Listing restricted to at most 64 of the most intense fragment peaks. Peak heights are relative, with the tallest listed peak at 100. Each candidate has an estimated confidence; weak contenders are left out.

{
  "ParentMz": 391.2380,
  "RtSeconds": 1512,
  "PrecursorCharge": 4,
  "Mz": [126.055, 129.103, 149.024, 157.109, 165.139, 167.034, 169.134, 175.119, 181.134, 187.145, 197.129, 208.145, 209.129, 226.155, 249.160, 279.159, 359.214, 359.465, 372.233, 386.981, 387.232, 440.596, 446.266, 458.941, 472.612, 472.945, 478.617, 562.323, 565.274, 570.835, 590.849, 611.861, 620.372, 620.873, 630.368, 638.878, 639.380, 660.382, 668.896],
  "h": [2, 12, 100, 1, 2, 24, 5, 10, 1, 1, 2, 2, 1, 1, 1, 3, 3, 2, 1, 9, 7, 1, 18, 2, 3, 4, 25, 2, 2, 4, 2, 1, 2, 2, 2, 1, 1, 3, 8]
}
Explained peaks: 175.119 y1 +R, 570.835 y9²⁺, 620.372 y10²⁺ +V, 668.896 y11²⁺ +P, 446.266 y11³⁺, 478.617 y12³⁺ +P, 359.214 y12⁴⁺, 226.155 b2 +KP, 157.109 y1-H2O, 562.323 y9-NH3²⁺, 611.861 y10-NH3²⁺, 660.382 y11-NH3²⁺, 208.145 b2-H2O, 209.129 b2-NH3, 386.981 precursor-NH3⁴⁺, 359.465 y12⁴⁺ 13C, 387.232 precursor-NH3⁴⁺ 13C, 620.873 y10²⁺ 13C
Match: KPPVSERLPINRR [highly likely, 90%]
Mods: none
Elemental formula: C68H120N24O18
Mass error: +1.1 ppm
Matched intensity: 37%
Cleavages seen: 5 of 12
Taxon: Homo sapiens
Observed mass: 1560.923 Da

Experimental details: Organism: Homo sapiens. Proteins were subjected to digestion with trypsin. The peptide ions were fragmented by HCD.